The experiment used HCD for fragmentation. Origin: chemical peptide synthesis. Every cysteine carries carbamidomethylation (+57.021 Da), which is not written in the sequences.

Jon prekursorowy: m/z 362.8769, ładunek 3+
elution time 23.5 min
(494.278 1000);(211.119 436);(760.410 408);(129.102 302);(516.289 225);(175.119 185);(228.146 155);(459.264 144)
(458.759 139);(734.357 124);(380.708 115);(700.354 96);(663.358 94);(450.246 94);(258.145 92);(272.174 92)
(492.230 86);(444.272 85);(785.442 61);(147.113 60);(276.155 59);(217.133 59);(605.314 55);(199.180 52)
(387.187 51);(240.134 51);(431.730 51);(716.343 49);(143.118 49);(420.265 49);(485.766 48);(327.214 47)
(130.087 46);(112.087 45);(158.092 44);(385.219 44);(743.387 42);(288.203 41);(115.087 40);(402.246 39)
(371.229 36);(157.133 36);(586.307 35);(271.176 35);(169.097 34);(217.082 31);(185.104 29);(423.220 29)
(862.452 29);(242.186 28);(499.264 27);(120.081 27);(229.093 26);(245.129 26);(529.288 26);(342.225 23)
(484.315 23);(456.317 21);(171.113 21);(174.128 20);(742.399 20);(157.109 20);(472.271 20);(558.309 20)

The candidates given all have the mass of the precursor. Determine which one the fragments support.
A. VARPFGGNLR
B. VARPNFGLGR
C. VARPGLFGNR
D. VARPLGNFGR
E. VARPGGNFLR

A: VARPFGGNLR. Matching the b and y ions to the spectrum gives 12 for A, 10 for B, 9 for C, 8 for D and 9 for E.

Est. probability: 99%
Matched peaks:
494.278 → y9++
760.410 → y7
516.289 → y5
175.119 → y1
228.146 → internal-AR
459.264 → y4
458.759 → y8++
380.708 → y7++
663.358 → y6
450.246 → y8-NH3++
217.133 → internal-PF-CO
143.118 → a2
485.766 → y9-NH3++
327.214 → b3
112.087 → imm R-NH3
158.092 → y1-NH3
385.219 → y3-NH3
743.387 → y7-NH3
288.203 → y2
402.246 → y3
271.176 → y2-NH3
499.264 → y5-NH3
120.081 → imm F
229.093 → internal-GGN
245.129 → internal-PF
171.113 → b2
157.109 → y1-H2O